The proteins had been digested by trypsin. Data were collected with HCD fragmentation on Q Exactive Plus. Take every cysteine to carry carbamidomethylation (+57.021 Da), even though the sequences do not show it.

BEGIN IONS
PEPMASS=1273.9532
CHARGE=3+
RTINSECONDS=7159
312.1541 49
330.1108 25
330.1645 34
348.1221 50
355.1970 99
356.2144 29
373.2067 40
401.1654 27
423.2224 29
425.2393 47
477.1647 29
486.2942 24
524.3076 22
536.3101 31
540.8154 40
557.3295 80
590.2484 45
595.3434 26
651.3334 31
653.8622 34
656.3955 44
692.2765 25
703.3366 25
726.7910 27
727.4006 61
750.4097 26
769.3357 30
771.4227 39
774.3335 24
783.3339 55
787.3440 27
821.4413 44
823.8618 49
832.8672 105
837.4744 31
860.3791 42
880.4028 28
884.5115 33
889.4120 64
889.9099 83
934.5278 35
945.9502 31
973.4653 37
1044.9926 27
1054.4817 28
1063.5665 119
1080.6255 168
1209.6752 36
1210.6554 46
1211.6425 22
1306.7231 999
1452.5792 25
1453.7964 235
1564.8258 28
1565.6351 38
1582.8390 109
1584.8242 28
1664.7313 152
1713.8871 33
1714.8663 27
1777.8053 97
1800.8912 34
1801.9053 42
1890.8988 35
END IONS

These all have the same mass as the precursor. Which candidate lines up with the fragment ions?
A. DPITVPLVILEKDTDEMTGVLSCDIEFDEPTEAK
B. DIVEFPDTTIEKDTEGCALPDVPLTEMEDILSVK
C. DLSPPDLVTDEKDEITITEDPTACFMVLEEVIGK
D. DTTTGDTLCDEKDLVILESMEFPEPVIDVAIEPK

D = DTTTGDTLCDEKDLVILESMEFPEPVIDVAIEPK. Ion matches (b and y): 0 for A, 0 for B, 0 for C and 26 for D.

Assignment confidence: 99%
Fragment assignments: 373.2067 y3; 486.2942 y4; 557.3295 y5; 656.3955 y6; 771.4227 y7; 884.5115 y8; 1080.6255 y10; 540.8154 y10^2+; 1209.6752 y11; 1306.7231 y12; 653.8622 y12^2+; 1453.7964 y13; 727.4006 y13^2+; 1582.8390 y14; 1713.8871 y15; 1800.8912 y16; 692.2765 b7; 1452.5792 b13; 726.7910 b13^2+; 783.3339 b14^2+; 1664.7313 b15; 832.8672 b15^2+; 1777.8053 b16; 889.4120 b16^2+; 1890.8988 b17; 945.9502 b17^2+; 355.1970 y3-18; 1564.8258 y14-18; 401.1654 b4-18; 787.3440 b8-18; 774.3335 b14-18^2+; 823.8618 b15-18^2+; 880.4028 b16-18^2+; 1044.9926 b19-18^2+; 312.1541 int. DTL-18; 330.1108 int. ESM-18; 330.1645 int. DTL; 348.1221 int. ESM; 356.2144 int. ILE; 423.2224 int. PEPV; 425.2393 int. PVID; 477.1647 int. ESME; 524.3076 int. PVIDV; 536.3101 int. PEPVI; 595.3434 int. PVIDVA; 651.3334 int. PEPVID; 889.9099 b16^2+ 13C; 1801.9053 y16 13C